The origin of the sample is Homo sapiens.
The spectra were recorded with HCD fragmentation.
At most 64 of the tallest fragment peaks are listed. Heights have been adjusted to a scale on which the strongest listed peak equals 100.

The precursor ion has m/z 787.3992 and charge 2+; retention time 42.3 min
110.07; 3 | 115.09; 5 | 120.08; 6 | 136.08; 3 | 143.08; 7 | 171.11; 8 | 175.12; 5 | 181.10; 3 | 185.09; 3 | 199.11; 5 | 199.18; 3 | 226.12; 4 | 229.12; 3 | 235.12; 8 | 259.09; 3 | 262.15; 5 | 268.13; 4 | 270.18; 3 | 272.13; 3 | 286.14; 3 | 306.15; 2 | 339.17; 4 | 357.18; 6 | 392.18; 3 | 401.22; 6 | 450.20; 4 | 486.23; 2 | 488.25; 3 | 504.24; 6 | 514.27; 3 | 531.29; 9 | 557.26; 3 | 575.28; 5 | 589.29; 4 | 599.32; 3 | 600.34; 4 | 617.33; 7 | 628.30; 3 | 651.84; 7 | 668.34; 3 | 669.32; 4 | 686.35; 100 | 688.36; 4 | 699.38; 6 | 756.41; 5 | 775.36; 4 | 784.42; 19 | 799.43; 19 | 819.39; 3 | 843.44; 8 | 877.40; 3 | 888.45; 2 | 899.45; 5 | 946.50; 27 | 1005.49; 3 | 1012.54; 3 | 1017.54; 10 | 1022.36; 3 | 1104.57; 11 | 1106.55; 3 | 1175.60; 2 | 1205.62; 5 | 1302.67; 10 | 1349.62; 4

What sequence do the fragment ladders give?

The precursor is at m/z 787.3992, its charge is 2+, and its neutral mass is 1572.784 Da.

Starting from water plus a proton (19.018), the y series reads from the C-terminus:
y1 175.12: +156.10 = R
y2 262.15: +87.03 = S
y(n) 589.29: +327.14 = a stretch that the mass alone does not identify
y(n) 686.35: +97.06 = P
y(n) 799.43: +113.08 = L/I
y(n) 946.50: +147.07 = F
y(n) 1017.54: +71.04 = A
y(n) 1104.57: +87.03 = S
y(n) 1205.62: +101.05 = T
y(n) 1302.67: +97.05 = P
Step from the last y ion to MH+: 271.12 = a gap that may be D + R (this step gives no order)

b ions, from the N-terminus, starting at a proton (1.007):
b2 143.08: +142.07 = maybe A + A
b3 272.13: +129.05 = E
b(n) 557.26: +285.13 = a gap that may be E + R, or V + W (this step gives no order)
b(n) 628.30: +71.04 = A
b(n) 775.36: +147.06 = F
b(n) 888.45: +113.09 = L/I

From these steps alone: [gap 142.07]EPTSAFLP[gap 327.14]SR. I and L are not distinguished.

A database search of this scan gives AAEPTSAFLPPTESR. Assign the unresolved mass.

142.07: AA, 142.074 by calculation
327.14: PTE, 327.143 by calculation
Peptide mass: 1572.778 Da (calculated).

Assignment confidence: secure, 99%
Annotated peaks: 115.09 a2; 120.08 imm(F); 143.08 b2; 171.11 internal PT-28; 175.12 y1; 181.10 internal PT-18; 199.11 internal PT; 262.15 y2; 268.13 internal PTS-18; 272.13 b3; 286.14 internal PTS; 306.15 internal SAF; 357.18 internal PTSA; 504.24 internal PTSAF; 557.26 b6; 589.29 y5; 617.33 internal PTSAFL; 628.30 b7; 651.84 y12^2; 668.34 y6-18; 669.32 y6-17; 686.35 y6; 775.36 b8; 799.43 y7; 888.45 b9; 946.50 y8; 1017.54 y9; 1104.57 y10; 1205.62 y11; 1302.67 y12